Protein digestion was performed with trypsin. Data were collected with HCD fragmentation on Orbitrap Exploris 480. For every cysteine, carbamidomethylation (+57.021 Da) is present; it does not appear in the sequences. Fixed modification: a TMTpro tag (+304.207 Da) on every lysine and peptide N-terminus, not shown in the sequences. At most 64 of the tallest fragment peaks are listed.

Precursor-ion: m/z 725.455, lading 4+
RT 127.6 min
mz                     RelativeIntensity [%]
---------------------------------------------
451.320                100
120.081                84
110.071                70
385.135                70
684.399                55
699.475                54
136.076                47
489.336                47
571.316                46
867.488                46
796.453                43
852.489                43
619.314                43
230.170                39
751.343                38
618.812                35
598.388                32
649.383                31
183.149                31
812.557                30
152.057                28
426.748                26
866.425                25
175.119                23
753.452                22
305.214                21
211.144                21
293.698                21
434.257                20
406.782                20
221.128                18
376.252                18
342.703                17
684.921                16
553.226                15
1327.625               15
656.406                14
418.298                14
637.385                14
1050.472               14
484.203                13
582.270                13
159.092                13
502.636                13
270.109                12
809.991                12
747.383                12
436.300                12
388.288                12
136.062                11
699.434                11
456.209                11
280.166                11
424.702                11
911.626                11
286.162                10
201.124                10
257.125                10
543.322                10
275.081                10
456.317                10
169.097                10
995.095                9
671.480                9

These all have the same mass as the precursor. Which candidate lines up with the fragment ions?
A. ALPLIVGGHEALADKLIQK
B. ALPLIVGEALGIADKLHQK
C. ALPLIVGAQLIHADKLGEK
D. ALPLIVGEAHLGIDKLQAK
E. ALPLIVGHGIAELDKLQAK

C fits best.

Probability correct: 99%
Ions assigned: 110.071 [H immonium] | 257.125 [GAQ internal] | 305.214 [tag ion] | 376.252 [b1] | 451.320 [y1] | 489.336 [b2] | 502.636 [y8+++] | 637.385 [y3] | 671.480 [a4] | 684.921 [y7++] | 699.475 [b4] | 753.452 [y8++] | 809.991 [y9++] | 812.557 [b5] | 911.626 [b6]